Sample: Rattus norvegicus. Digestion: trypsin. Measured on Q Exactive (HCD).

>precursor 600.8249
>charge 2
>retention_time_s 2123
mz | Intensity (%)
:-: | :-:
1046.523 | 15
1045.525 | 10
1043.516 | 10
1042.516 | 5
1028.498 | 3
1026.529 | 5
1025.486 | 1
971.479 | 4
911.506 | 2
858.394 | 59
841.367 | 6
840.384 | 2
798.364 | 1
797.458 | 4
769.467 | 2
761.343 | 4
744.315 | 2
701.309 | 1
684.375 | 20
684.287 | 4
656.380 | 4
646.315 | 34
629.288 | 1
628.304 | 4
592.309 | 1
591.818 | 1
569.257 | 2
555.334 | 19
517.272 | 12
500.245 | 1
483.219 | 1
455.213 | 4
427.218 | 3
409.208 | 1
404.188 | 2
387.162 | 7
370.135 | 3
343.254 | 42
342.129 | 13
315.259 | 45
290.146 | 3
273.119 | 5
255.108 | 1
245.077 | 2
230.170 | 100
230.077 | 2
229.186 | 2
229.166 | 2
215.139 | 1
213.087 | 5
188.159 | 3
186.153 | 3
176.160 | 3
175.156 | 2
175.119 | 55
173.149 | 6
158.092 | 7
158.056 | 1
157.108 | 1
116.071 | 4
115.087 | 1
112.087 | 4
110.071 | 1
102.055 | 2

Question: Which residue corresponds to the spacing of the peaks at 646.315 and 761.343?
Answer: Delta = 115.028; match: aspartate (D) (residue mass 115.027).

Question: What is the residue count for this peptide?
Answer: 8 amino acid residues.

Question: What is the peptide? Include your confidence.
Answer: [TMT6plex]-IPDEINDR
Est. probability: 0.99

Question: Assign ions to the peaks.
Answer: 175.119: y1 +R, 290.146: y2 +D, 404.188: y3 +N, 517.272: y4 +I, 646.315: y5 +E, 761.343: y6 +D, 858.394: y7 +P, 343.254: b1 +[TMT6plex]-I, 555.334: b3 +PD, 684.375: b4 +E, 797.458: b5 +I, 911.506: b6 +N, 1026.529: b7 +D, 157.108: y1-H2O, 158.092: y1-NH3, 273.119: y2-NH3, 387.162: y3-NH3, 500.245: y4-NH3, 628.304: y5-H2O, 629.288: y5-NH3, 744.315: y6-NH3, 840.384: y7-H2O, 841.367: y7-NH3, 315.259: a1, 656.380: a4, 769.467: a5, 591.818: p-H2O++, 592.309: p-NH3++, 213.087: internal PD, 230.077: internal ND, 245.077: internal DE, 342.129: internal PDE, 455.213: internal PDEI, 569.257: internal PDEIN, 684.287: internal PDEIND, 102.055: E immonium, 112.087: R-NH3 immonium, 230.170: whole tag

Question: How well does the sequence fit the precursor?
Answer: Theoretical m/z 600.8247; mass error +0.3 ppm.